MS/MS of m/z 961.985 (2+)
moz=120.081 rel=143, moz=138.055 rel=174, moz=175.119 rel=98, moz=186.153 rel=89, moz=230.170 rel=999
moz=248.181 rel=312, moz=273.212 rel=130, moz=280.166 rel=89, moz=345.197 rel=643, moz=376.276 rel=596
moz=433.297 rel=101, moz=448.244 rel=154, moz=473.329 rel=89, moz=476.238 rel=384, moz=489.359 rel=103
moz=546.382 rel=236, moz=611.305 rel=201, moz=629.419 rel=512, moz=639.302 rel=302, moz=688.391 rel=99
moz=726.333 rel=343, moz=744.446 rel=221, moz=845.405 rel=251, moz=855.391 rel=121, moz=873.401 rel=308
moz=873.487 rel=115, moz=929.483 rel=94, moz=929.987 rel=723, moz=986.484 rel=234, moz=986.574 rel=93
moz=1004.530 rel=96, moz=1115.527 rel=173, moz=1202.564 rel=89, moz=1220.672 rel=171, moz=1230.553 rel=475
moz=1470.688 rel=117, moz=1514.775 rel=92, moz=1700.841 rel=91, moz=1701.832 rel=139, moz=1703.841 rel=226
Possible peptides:
1. (+229.16)-DMYSFLEDM(+15.99)GLK(+229.16): 99%
Molecular formula: C80[13C]8H137N15[15N]2O26S2; Calculated mass: 1921.9571 Da; Cleavages seen: 11 of 11; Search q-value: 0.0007; Protein match: Alpha-2-macroglobulin (A2M, P01023); Observed mass: 1921.955 Da; Residues whose order the peaks leave open: none
Ion assignments: 120.08: imm(F), 230.17: tag ion, 345.20: b1, 376.28: y1, 448.24: a2, 476.24: b2, 489.36: y2, 546.38: y3, 611.31: a3, 629.42: y4-CH4SO, 639.30: b3, 726.33: b4, 744.45: y5-CH4SO, 845.41: a5, 855.39: b5-H2O, 873.40: b5, 873.49: y6-CH4SO, 929.99: precursor-CH4SO(2+), 986.48: b6, 986.57: y7-CH4SO, 1115.53: b7, 1202.56: a8, 1220.67: y9-CH4SO, 1230.55: b8, 1514.78: y11-CH4SO

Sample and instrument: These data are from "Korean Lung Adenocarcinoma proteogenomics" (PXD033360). Origin (species): Homo sapiens. Conditions of this sample: material: lung tissue; clinical group: never-smoker lung adenocarcinoma without EGFR or ALK alteration; extract: tryptic peptides, high-pH reversed-phase fraction, global proteome; fraction: 19. The peptides come from proteins digested with trypsin. The peptide ions were fragmented by HCD; the mass spectrometer was Q Exactive.